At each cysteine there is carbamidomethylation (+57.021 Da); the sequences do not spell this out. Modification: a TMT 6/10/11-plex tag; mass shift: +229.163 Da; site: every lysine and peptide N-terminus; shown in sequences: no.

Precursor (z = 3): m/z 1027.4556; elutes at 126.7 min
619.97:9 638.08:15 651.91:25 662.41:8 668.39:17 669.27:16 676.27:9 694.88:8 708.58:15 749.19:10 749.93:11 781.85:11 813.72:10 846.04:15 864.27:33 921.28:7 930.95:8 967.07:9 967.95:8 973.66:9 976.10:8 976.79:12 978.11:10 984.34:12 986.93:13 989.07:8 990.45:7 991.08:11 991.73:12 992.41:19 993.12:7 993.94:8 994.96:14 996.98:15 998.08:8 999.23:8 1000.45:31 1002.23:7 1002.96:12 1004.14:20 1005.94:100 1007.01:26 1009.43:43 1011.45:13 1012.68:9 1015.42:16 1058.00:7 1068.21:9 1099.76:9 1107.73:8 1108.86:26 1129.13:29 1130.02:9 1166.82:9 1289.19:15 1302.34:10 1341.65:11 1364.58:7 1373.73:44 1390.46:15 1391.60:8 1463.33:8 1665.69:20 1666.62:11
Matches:
- IAGYDDM(ox)GPHIFQTCPSANYFDCR: 90%
Modifications: oxidation on M7; Elemental formula: C131[13C]4H195N34[15N]O42S3; Calculated mass: 3079.3466 Da; Mass error: -0.5 ppm; Cleavages seen: 10 of 23; From protein: Proteasome subunit alpha type-1 (PSMA1, P25786); Location: 134-157; Species: Homo sapiens; Specificity: one end was not made by the enzyme; Stretches of unproven order: I1-D5, G8-H10, P16-D22, C23-R24
Ions assigned: y9 at 1129.13; y10 +C at 1289.19; y11 +T at 1390.46; y13 +FQ at 1665.69; y18^2 at 1108.86; y19^2 +D at 1166.82; b5 at 749.19; b6 +D at 864.27; b7 +M(ox) at 1011.45; b10 +GPH at 1302.34; b10^2 at 651.91; b11^2 +I at 708.58; b12^2 +F at 781.85; b13^2 +Q at 846.04; b15^2 +TC at 976.79; b22^2 at 1373.73; b22-18^2 at 1364.58; b8 or b17^2 at 1068.21; y9 13C at 1130.02; y11 13C at 1391.60; y13 13C at 1666.62

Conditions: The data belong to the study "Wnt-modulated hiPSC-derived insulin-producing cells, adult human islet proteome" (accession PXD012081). Organism of origin: Homo sapiens. Conditions of this sample: run type: fraction series; material: hiPSC-derived pancreatic endocrine cells and adult pancreatic islets (mixed in TMT pool); extract: basic pH reversed-phase peptide fraction. Protease for the digest: trypsin. Instrument: Orbitrap Fusion, CID. Low-resolution MS/MS; allow 0.5 m/z on fragment masses.